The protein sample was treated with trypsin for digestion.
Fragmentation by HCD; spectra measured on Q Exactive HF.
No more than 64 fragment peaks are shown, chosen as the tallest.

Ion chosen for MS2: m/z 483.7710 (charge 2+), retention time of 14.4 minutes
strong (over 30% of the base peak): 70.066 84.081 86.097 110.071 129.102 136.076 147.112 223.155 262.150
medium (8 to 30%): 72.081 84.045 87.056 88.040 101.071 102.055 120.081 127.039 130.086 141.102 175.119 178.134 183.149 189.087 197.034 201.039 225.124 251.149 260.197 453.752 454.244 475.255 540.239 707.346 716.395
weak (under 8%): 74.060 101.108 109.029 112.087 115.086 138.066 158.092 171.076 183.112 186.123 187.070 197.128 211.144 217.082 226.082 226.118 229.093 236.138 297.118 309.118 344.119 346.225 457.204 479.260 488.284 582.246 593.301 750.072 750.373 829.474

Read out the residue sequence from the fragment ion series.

The precursor, m/z 483.7710 with charge state 2+, has neutral mass 965.527 Da.

In the y series, reading runs from the C-terminus and begins at water plus a proton (19.018):
y1 147.112: +128.094 = K
y2 260.197: +113.085 = L/I
y4 488.284: +228.087 = possibly M + P, or N + N (order not shown)
y6 716.395: +228.111 = possibly D + L/I, or E + V, or M + P (order not shown)
y7 829.474: +113.079 = L/I
Gap from the last y ion to MH+: 137.06 = H

b series (read from the N-terminus; start 1.007, a proton):
b2 251.149: +250.142 = possibly H + L/I (order not shown)
b4 479.260: +228.111 = possibly D + L/I, or E + V, or M + P (order not shown)
b5 593.301: +114.041 = N
b6 707.346: +114.045 = N
From the final b ion to the whole peptide (MH+ minus water): 241.18 = possibly K + L/I (order not shown)

Putting the steps together: HL<gap 228.111>NNLK. This is not a full sequence. L stands for leucine or isoleucine, which have the same mass.

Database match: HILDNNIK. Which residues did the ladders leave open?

228.111 = LD (calculated 228.111)
Peptide mass: 965.529 Da (calculated).

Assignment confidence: 99%
Peak assignments: 147.112 [y1+], 260.197 [y2+], 488.284 [y4+], 716.395 [y6+], 829.474 [y7+], 251.149 [b2+], 479.260 [b4+], 593.301 [b5+], 707.346 [b6+], 129.102 [y1-H2O+], 130.086 [y1-NH3+], 346.225 [b3-H2O+], 223.155 [a2+], 475.255 [p-NH3++], 344.119 [internal DNN], 457.204 [internal LDNN], 84.081 [imm K-NH3], 86.097 [imm L/I], 87.056 [imm N], 88.040 [imm D], 101.108 [imm K], 110.071 [imm H]